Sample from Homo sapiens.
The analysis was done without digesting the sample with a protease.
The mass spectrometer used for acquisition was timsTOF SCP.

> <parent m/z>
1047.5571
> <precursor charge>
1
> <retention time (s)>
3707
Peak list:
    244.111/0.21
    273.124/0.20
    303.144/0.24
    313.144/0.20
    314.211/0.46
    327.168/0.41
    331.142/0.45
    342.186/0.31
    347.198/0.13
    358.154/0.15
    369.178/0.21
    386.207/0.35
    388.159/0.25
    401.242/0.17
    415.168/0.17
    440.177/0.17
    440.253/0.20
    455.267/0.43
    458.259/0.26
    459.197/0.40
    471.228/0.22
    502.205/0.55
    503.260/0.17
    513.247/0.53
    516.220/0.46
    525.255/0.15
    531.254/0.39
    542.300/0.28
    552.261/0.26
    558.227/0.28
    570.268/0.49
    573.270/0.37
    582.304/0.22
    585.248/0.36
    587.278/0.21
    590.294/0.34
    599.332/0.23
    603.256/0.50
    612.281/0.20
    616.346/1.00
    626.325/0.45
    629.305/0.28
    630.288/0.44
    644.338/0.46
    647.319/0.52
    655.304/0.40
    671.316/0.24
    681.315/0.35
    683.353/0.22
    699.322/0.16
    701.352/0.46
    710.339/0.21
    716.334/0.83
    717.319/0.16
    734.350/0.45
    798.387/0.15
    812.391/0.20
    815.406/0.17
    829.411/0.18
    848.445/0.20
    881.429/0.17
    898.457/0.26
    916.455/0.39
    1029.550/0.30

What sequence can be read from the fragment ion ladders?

Neutral precursor mass: 1046.550 Da, from m/z 1047.5571 at charge 1+.

The y series is read from the C-terminus and starts from water plus a proton (19.018):
y? 347.198: +328.180 = residues left unassigned
y? 590.294: +243.096 = a gap that fits D + Q, or E + N, or G + W (order open)
y? 647.319: +57.025 = G
y? 734.350: +87.031 = S
What is left from the last y ion to MH+: 313.21 = residues left unassigned

b series, reading in from the N-terminus, initial value a proton (1.007):
b? 314.211: +313.204 = residues left unassigned
b? 401.242: +87.031 = S
b? 458.259: +57.017 = G
b? 644.338: +186.079 = W
b? 701.352: +57.014 = G
b? 815.406: +114.054 = N
b? 916.455: +101.049 = T
Last b -> MH+ - H2O (whole peptide): 113.09 = L/I

These steps get as far as <313.204>SGWGNTL, leaving the gaps open. L stands for leucine or isoleucine, which have the same mass.

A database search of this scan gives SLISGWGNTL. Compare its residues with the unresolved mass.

Gap 313.204 -> SLI (313.200)
Whole peptide: calculated 1046.540 Da, measured 1046.550.

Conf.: firm
Fragment matches:
347.198,y3
590.294,y5
647.319,y6
734.350,y7
314.211,b3
401.242,b4
458.259,b5
644.338,b6
701.352,b7
815.406,b8
916.455,b9
386.207,y4-H2O
573.270,y5-NH3
629.305,y6-H2O
630.288,y6-NH3
716.334,y7-H2O
717.319,y7-NH3
829.411,y8-H2O
440.253,b5-H2O
626.325,b6-H2O
683.353,b7-H2O
798.387,b8-NH3
898.457,b9-H2O
616.346,a6
1029.550,precursor-H2O
273.124,int GNT
331.142,int SGW
358.154,int WGN
388.159,int SGWG
415.168,int GWGN
459.197,int WGNT